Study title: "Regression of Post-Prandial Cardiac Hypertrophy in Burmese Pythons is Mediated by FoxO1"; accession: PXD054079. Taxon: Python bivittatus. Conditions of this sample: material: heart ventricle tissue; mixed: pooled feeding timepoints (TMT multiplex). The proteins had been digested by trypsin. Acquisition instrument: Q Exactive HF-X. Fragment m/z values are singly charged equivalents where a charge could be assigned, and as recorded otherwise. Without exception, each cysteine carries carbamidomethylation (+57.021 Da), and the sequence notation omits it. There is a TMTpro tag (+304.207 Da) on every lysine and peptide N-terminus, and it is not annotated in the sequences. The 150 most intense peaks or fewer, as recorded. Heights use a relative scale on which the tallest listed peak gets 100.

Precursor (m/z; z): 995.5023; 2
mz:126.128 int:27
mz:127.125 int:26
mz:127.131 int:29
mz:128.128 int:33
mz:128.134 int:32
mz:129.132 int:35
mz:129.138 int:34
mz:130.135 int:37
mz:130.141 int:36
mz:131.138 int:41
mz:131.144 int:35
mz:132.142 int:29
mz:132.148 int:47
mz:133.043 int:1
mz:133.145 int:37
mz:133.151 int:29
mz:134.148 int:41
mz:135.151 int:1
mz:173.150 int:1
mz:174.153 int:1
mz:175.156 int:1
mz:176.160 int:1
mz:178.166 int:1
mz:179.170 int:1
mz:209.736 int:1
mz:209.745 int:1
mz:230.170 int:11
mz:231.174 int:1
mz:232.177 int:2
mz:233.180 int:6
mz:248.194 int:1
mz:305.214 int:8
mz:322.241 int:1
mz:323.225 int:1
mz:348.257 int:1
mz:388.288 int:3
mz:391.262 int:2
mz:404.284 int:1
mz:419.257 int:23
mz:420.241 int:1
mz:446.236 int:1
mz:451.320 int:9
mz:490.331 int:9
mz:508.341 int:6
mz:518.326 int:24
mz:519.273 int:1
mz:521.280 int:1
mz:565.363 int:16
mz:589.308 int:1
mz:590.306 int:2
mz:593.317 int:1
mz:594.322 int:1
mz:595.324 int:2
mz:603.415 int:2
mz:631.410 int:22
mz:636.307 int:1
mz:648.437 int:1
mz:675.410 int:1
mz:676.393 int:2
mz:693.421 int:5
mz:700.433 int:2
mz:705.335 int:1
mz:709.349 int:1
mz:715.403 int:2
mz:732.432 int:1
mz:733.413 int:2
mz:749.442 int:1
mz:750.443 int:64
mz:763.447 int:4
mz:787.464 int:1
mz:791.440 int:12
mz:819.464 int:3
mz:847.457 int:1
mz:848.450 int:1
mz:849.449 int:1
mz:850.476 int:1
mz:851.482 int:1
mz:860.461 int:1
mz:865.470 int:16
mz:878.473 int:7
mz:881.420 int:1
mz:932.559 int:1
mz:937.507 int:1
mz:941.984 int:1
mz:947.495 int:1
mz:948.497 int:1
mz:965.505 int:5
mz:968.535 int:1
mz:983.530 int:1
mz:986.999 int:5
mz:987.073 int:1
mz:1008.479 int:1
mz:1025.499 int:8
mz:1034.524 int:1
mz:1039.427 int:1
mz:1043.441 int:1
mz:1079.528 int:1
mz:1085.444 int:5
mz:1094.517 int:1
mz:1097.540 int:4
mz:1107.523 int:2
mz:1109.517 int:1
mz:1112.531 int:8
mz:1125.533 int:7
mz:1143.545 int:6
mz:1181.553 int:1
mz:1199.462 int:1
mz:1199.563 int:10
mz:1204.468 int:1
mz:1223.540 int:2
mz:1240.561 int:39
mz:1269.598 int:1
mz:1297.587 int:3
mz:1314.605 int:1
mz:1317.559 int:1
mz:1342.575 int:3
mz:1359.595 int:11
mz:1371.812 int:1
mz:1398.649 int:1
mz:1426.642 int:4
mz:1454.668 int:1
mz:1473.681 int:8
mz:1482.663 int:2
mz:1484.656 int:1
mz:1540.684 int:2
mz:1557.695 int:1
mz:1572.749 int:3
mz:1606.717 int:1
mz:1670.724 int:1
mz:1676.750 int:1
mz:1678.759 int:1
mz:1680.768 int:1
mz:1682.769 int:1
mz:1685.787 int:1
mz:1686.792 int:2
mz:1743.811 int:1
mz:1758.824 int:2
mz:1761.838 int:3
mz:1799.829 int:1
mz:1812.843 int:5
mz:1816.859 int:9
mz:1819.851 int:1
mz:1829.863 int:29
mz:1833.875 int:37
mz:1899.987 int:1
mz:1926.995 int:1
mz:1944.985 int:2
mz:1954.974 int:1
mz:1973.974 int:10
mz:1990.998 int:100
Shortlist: {"NVLCSSCN(+0.98)GQGGK": "confident, 99%"}
Elemental formula: C68[13C]14H138N20[15N]4O28S2; Calculated mass: 1988.9905 Da; Error: -0.2 ppm; Share of listed intensity explained: 74%; Source protein: DnaJ homolog subfamily A member 2 (DNAJA2, A0A9F2WKC7); Position in protein: 140-152; Measured neutral mass: 1988.990 Da; Order not shown by the fragments: none
Marked peaks: 126.128 reporter, 127.125 reporter, 127.131 reporter, 128.128 reporter, 128.134 reporter, 129.132 reporter, 129.138 reporter, 130.135 reporter, 130.141 reporter, 131.138 reporter, 131.144 reporter, 132.142 reporter, 132.148 reporter, 133.043 imm C(cam), 133.145 reporter, 133.151 reporter, 134.148 reporter, 135.151 reporter, 305.214 cleaved tag, 391.262 a1, 419.257 b1, 451.320 y1, 490.331 a2, 508.341 y2, 518.326 b2, 565.363 y3, 603.415 a3, 631.410 b3, 675.410 y4-H2O, 676.393 y4-NH3, 693.421 y4, 733.413 y5-NH3, 750.443 y5, 763.447 a4, 791.440 b4, 848.450 y6-NH3, 850.476 a5, 851.482 a5 13C, 860.461 b5-H2O, 865.470 y6, 878.473 b5, 937.507 a6, 947.495 b6-H2O, 965.505 b6, 1008.479 y7-NH3, 1025.499 y7, 1094.517 y8-H2O, 1097.540 a7, 1107.523 b7-H2O, 1112.531 y8, 1125.533 b7, 1181.553 y9-H2O, 1199.563 y9, 1223.540 b8-NH3, 1240.561 b8, 1297.587 b9, 1342.575 y10-NH3, 1359.595 y10, 1454.668 y11-H2O, 1482.663 b11